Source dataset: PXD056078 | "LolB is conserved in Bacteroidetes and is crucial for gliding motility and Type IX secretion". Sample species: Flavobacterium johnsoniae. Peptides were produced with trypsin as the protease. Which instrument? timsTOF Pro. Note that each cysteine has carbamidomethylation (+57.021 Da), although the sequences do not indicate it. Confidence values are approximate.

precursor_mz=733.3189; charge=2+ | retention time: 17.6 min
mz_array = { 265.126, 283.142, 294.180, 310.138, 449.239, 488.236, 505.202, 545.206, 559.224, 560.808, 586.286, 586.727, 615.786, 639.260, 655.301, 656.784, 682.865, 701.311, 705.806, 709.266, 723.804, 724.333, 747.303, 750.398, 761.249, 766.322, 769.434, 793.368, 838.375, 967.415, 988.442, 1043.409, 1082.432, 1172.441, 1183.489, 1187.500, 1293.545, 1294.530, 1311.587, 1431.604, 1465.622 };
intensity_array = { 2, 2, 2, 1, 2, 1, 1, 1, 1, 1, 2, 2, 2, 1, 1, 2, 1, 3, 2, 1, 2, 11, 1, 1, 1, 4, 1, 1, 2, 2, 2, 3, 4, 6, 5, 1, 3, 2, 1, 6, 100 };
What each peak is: 294.180 = y2 | 586.286 = y4 | 701.311 = y5 | 838.375 = y6 | 967.415 = y7 | 1082.432 = y8 | 1183.489 = y9 | 283.142 = b3 | 1043.409 = b9 | 1172.441 = b10 | 586.727 = b10(2+) | 1293.545 = y10-H2O | 1294.530 = y10-NH3 | 265.126 = b3-H2O | 747.303 = b7-H2O | 1465.622 = prec
Possible peptides: {"GPQTDEHDYEFK": "99%"}
Chemical formula: C64H88N16O24
Theoretical neutral mass: 1464.6157 Da
Mass error: +5.1 ppm
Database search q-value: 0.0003
Neutral mass: 1464.623 Da